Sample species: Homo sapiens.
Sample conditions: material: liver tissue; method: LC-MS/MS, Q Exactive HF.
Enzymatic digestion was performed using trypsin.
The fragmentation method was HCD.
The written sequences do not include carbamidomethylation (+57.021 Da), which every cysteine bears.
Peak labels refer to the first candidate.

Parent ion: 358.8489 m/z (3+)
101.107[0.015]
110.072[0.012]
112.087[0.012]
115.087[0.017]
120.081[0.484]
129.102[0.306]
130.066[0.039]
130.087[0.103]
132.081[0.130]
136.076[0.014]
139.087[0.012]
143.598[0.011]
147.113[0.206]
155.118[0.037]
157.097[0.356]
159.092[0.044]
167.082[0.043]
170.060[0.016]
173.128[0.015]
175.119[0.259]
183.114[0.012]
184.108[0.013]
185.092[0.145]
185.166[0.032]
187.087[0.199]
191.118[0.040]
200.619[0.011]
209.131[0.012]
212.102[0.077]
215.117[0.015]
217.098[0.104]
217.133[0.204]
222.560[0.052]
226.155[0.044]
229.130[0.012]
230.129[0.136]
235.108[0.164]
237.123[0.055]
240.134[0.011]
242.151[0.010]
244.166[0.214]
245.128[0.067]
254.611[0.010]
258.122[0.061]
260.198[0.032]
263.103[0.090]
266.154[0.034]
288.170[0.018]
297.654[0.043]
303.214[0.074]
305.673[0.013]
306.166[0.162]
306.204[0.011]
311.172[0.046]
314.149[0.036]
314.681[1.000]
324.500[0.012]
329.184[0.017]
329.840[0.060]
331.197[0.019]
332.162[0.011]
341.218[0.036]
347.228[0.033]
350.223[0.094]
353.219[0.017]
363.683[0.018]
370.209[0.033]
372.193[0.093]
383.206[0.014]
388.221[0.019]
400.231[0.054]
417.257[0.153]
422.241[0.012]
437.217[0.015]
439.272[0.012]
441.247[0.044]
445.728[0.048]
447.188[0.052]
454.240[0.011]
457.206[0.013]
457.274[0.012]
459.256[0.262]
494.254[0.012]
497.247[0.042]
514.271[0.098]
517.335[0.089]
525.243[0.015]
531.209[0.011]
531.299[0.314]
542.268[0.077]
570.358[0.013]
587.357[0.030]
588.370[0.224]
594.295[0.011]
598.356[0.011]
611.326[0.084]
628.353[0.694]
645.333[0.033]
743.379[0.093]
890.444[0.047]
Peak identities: imm(K) = 101.107, imm(R-NH3) = 112.087, imm(F) = 120.081, y2-NH3^2 = 143.598, a2 = 157.097, b2-H2O = 167.082, y1 = 175.119, int PN-CO = 184.108, b2 = 185.092, y3-NH3^2 = 200.619, y3^2 = 209.131, int PN = 212.102, int PF-CO = 217.133, int FD-CO = 235.108, int PF = 245.128, int FD = 263.103, y4^2 = 266.154, y2 = 303.214, y5-NH3^2 = 306.166, b3-H2O = 314.149, y5^2 = 314.681, y8^3 = 329.840, b3 = 332.162, y6-NH3^2 = 363.683, y6^2 = 372.193, y3-NH3 = 400.231, y3 = 417.257, y7-NH3^2 = 437.217, y7^2 = 445.728, b4 = 447.188, int PNNK = 454.240, int PFDP = 457.206, y8^2 = 494.254, y4-NH3 = 514.271, y4 = 531.299, y5-NH3 = 611.326, y5 = 628.353, y6 = 743.379, y7 = 890.444
Top hit: SPFDPNNKR
Confidence: secure, 99%
Bonds covered: 8 of 8
Protein match: Sarcosine dehydrogenase, mitochondrial (SARDH, Q9UL12)
Location: 905-913
Protein's organism: Homo sapiens
Observed mass: 1073.525 Da
Residues whose order the peaks leave open: none